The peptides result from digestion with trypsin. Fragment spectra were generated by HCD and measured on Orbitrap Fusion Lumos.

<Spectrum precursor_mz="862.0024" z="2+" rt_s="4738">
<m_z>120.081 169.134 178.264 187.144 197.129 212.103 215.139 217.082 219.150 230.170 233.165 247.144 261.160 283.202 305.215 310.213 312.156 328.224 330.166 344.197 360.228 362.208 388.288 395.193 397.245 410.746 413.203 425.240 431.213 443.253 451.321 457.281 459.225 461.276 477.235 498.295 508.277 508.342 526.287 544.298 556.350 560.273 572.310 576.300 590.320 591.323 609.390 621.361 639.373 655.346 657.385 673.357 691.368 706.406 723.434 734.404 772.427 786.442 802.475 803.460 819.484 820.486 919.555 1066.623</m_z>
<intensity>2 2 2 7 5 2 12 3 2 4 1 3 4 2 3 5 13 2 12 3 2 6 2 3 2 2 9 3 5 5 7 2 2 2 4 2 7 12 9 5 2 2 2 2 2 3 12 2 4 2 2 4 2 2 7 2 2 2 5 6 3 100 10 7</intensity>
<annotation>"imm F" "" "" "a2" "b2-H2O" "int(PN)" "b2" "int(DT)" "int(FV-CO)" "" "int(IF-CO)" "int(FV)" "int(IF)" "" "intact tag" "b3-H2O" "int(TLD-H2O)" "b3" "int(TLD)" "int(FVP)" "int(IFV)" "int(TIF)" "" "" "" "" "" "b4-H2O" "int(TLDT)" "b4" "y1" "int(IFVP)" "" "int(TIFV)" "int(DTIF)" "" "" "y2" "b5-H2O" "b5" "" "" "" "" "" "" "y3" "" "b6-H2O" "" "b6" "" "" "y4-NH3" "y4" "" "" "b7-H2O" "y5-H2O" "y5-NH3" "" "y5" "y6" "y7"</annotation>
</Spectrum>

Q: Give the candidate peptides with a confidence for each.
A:
1. LTLDTIFVPNTGK(tmtpro)	confident